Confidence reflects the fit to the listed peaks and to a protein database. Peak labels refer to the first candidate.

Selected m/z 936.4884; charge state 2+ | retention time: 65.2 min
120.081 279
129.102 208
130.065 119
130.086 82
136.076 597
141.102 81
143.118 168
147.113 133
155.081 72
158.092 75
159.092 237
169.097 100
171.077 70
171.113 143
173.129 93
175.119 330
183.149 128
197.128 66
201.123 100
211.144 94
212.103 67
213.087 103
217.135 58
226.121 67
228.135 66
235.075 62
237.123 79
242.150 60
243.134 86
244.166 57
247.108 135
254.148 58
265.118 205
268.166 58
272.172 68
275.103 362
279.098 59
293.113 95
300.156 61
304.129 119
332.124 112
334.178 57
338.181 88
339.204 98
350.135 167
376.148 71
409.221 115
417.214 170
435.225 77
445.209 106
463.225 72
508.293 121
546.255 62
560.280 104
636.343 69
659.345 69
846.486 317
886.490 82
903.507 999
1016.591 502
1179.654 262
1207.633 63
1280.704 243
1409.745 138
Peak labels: 136.08 = Y immonium, 143.12 = int GL-CO, 155.08 = int GP, 158.09 = y1-NH3, 171.11 = int GL, 175.12 = y1, 183.15 = int PL-CO, 211.14 = int PL, 228.14 = int QV, 242.15 = int LQ, 243.13 = int LE, 265.12 = a2, 268.17 = int LGP, 275.10 = b2-H2O, 293.11 = b2, 300.16 = int GLE, 332.12 = b3-H2O, 334.18 = int YGL, 338.18 = y2, 339.20 = int PLQ, 350.14 = b3, 409.22 = y3, 435.23 = int TYLG, 445.21 = b4-H2O, 508.29 = y4, 636.34 = y5, 846.49 = y7, 903.51 = y8, 1016.59 = y9, 1179.65 = y10, 1280.70 = y11, 1409.75 = y12
Rank 1: EYGLETYLGPLQVAYR (very high, 99%)
PTMs: none | Molecular formula: C87H130N20O26 | Explained intensity: 66% | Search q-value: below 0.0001 | Protein: Ribosome-releasing factor 2, mitochondrial (GFM2, Q969S9) | Position in protein: 550-565 | Observed mass: 1870.962 Da | Order taken from the database: E1-Y2, P10-L11

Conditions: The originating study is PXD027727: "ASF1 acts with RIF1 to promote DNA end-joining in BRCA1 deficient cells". Sampled organism(s): Homo sapiens. Experimental condition: strain: HEK293T; material: cells; genotype: overexpression of SFB-tagged ASF1A; treatment: bait: SFB-ASF1A; extract: tandem affinity purification. For digestion, trypsin was used. Spectra were acquired by HCD fragmentation; the instrument was Q Exactive HF.